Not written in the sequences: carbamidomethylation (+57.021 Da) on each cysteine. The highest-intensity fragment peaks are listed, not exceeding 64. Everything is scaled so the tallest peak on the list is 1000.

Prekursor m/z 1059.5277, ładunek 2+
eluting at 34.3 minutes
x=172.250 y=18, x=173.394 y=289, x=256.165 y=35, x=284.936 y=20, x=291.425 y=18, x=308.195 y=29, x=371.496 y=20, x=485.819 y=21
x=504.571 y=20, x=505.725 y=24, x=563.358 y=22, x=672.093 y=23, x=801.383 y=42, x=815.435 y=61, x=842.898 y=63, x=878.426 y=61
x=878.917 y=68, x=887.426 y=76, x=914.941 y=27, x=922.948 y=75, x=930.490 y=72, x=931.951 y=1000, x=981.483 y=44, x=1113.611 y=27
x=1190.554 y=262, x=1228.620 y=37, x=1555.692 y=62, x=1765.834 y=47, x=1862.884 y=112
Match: GVVPPIGAEAAHLGVDGDNSTAA (60%)
Peak annotations:
931.951 y20++
1862.884 y20
922.948 y20-H2O++
1555.692 y17
1765.834 y19
981.483 y21++
256.165 b3
308.195 internal-PPI
563.358 b6

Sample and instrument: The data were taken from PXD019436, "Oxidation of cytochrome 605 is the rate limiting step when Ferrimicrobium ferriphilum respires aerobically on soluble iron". Taxon: Ferrimicrobium acidiphilum DSM 19497. Conditions of this sample: run type: fraction series; strain: DSM 19497; material: cells; fraction: basic reverse phase fraction 07. Proteins were digested with trypsin. Spectra were recorded on Orbitrap Fusion using HCD fragmentation.